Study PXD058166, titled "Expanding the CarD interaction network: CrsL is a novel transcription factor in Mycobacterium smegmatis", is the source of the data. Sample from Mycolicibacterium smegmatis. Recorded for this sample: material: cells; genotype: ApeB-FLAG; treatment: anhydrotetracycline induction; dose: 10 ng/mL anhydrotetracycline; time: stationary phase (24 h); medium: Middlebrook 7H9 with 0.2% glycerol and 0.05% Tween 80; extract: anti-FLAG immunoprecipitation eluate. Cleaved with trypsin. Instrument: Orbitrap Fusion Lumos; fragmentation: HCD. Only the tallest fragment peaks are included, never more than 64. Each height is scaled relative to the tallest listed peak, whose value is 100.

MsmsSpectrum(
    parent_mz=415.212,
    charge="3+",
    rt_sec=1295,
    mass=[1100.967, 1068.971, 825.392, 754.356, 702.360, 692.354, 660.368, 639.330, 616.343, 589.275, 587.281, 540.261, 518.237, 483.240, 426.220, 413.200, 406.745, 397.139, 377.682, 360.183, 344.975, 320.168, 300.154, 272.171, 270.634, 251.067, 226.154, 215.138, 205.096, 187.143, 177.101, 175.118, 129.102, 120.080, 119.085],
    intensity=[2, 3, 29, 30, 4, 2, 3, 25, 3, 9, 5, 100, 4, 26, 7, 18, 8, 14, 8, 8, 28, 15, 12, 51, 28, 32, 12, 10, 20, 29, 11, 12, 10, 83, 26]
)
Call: FGTIADVGGGHGR, almost certain, 99%
Mods: none
Elemental formula: C53H82N18O17
Monoisotopic mass: 1242.6105 Da
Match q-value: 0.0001
Neutral mass: 1242.614 Da
Order taken from the database: F1-G2, T3-I4, G10-G12
Identified fragments: y6 (540.26); imm(F) (120.08); y8 (754.36); int TI-CO (187.14); y9 (825.39); y6++ (270.63); y5 (483.24); y7 (639.33); b2 (205.10); y9++ (413.20); y7++ (320.17); y1 (175.12); int IAD (300.15); a2 (177.10); int TI (215.14); y8++ (377.68); y4 (426.22); b6-H2O (587.28)